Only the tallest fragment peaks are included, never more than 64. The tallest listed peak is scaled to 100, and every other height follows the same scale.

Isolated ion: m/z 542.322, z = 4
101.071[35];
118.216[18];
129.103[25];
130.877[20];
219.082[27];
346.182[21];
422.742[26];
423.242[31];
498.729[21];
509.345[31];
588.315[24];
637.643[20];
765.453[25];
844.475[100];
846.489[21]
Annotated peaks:
844.48: y8
422.74: y8(2+)
588.32: y11(2+)
509.35: b5
765.45: b7
129.10: y1-H2O
219.08: int(SM)
101.07: imm(Q)
Putative peptide: KLGPIQQIISMIPGLGNMKK
Certainty: low

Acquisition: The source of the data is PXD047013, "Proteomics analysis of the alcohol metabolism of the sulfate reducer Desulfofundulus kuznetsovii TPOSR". Sample: Desulfofundulus sp. TPOSR. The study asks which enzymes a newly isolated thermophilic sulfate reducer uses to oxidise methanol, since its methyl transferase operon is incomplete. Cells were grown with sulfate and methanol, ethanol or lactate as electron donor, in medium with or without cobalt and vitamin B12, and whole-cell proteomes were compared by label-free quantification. Proteins were subjected to digestion with trypsin. MS instrument: Orbitrap Exploris 480 | fragmentation: HCD.